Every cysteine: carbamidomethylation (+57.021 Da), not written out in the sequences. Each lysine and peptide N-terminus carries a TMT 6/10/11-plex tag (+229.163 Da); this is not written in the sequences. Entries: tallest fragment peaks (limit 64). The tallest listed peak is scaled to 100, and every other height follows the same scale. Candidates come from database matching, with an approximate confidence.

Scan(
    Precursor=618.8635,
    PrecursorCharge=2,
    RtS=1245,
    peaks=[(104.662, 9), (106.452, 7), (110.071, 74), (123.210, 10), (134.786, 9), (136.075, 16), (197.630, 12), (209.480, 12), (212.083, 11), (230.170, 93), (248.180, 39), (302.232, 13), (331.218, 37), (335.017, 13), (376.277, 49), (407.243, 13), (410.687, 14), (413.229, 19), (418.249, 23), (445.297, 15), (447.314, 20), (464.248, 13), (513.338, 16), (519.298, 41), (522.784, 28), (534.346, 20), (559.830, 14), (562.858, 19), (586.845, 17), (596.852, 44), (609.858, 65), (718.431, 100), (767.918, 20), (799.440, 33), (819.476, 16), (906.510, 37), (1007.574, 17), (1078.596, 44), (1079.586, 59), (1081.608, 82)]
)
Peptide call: TSTPSSAK
Conf.: 0.99
Modifications: only the fixed ones
Theoretical neutral mass: 1235.7127 Da
Matched intensity: 42%
Backbone bonds with an ion: 6 of 7
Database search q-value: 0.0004
Protein match: Microtubule-associated protein (MAPT, A0ABI7XG37)
Protein positions: 470-477
Neutral mass: 1235.712 Da
Fragment ions: 230.17 = tag ion; 331.22 = b1; 376.28 = y1; 418.25 = b2; 447.31 = y2; 519.30 = b3; 534.35 = y3; 609.86 = p-18(2+); 718.43 = y5; 819.48 = y6; 906.51 = y7

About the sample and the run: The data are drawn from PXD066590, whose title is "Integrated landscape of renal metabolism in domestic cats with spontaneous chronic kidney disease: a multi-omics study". The sample material stems from Felis catus. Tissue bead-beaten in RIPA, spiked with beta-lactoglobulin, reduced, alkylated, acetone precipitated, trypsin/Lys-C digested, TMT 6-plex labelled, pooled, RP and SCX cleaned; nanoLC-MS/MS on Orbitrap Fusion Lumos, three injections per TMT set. Conditions of this sample: material: kidney cortex. Proteolysis: trypsin. Instrument for these spectra: Orbitrap Fusion Lumos.